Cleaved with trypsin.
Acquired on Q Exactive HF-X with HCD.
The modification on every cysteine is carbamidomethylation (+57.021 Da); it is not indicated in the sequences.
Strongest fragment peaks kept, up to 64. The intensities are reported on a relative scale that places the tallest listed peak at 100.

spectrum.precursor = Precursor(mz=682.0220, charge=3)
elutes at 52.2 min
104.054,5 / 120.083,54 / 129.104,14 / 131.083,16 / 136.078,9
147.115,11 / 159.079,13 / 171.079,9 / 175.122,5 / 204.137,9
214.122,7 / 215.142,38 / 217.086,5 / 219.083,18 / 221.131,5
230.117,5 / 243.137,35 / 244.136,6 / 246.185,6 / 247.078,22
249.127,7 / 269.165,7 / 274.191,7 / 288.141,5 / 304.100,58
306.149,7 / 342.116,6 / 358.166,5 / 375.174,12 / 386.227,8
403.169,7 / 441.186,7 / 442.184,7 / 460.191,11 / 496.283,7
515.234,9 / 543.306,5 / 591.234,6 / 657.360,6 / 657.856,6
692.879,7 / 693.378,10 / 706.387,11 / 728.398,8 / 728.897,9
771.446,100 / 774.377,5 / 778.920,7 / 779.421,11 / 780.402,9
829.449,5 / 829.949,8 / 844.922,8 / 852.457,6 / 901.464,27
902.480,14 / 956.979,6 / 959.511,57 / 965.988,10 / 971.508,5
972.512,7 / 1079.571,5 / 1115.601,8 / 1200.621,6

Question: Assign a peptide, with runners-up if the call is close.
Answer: IELEDIDHNIEQVSYVK 99%

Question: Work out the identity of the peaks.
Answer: y1 147.115, y2 246.185, y4 496.283, y7 852.457, y13²⁺ 780.402, y14²⁺ 844.922, y15²⁺ 901.464, y16²⁺ 965.988, b2 243.137, y1-H2O 129.104, y6-NH3 706.387, y16-H2O²⁺ 956.979, a2 215.142, internal-LED 358.166, imm. Y 136.078

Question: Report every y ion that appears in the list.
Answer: y1, y2, y4, y7, y13, y14, y15 and y16.

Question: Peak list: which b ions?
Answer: b2.